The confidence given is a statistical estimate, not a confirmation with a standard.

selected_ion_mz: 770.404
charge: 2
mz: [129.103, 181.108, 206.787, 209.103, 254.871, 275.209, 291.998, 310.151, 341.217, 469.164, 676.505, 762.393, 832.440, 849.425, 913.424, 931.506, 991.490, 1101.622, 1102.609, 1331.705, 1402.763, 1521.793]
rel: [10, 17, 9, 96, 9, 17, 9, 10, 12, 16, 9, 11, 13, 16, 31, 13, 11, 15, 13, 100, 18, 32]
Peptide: HATEGIVAIEEDKK, confident, 99%
Formula: C66H110N18O24 | Bonds covered: 7 of 13 | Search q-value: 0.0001 | Order not fixed by the main ion series: G5-I6, A8-D12
Peak assignments: 129.103 = y1-H2O, 181.108 = a2, 209.103 = b2, 275.209 = y2, 310.151 = b3, 341.217 = int(GIVA), 832.440 = y7, 931.506 = y8, 1101.622 = y10, 1331.705 = y12, 1402.763 = y13

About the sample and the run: The study's record names Spodoptera frugiperda and Trichoplusia ni. Conditions of this sample: strain: High Five; material: cells; extract: tryptic peptides, high pH reversed-phase prefractionated; method: MaxQuant Andromeda peak list, HCD FTMS. Enzyme used for proteolysis: trypsin. Charge deconvolution was applied to those fragments whose charge was readable.